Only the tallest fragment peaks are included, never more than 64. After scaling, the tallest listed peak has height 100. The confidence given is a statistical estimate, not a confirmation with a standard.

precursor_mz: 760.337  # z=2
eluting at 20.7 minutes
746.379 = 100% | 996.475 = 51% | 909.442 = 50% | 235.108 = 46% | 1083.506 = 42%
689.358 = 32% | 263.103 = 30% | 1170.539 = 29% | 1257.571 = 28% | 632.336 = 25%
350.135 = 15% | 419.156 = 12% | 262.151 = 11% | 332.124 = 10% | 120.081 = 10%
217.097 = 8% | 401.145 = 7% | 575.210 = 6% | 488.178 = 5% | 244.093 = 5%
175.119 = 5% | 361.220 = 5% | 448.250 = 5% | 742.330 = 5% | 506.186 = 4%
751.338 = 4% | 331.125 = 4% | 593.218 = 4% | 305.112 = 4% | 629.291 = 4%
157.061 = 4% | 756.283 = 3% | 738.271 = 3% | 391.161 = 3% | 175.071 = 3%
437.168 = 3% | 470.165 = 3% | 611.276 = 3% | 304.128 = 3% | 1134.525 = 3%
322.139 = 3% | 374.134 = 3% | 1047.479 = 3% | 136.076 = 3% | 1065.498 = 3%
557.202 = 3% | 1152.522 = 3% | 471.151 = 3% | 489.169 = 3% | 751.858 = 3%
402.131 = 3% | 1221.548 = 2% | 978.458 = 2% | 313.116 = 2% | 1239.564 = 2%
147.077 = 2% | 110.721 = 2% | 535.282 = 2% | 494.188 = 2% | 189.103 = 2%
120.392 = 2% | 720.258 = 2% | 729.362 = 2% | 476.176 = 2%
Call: N[Deamidated]FSSSSYGGPSSVSR, very high, 99%
Formula: C63H94N18O26
Bond coverage: 13 of 14
Peak identities: 120.081 F immonium, 136.076 Y immonium, 147.077 int(SS-CO), 157.061 int(SS-H2O), 175.071 int(SS), 175.119 y1, 235.108 a2, 262.151 y2, 263.103 b2, 322.139 a3, 332.124 b3-H2O, 350.135 b3, 361.220 y3, 419.156 b4-H2O, 437.168 b4, 448.250 y4, 506.186 b5-H2O, 535.282 y5, 593.218 b6-H2O, 629.291 y13^2, 632.336 y6, 689.358 y7, 746.379 y8, 751.338 parent-H2O^2, 756.283 b7-H2O, 909.442 y9, 978.458 y10-H2O, 996.475 y10, 1065.498 y11-H2O, 1083.506 y11, 1152.522 y12-H2O, 1170.539 y12, 1239.564 y13-H2O, 1257.571 y13

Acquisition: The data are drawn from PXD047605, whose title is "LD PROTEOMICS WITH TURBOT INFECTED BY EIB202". Organism(s): Scophthalmus maximus. Turbot were injected intraperitoneally with PBS, live Edwardsiella piscicida EIB202, or inactivated EIB202 to test how immune stimulation changes the liver lipid droplet proteome. Liver lipid droplets were isolated 48 hours after injection and analysed by label-free quantitative proteomics. Sample details: material: liver lipid droplets; time: 48 hours post-injection; treatment: PBS injection (control). Cleavage enzyme: trypsin. Instrument: Q Exactive HF (fragmentation by HCD).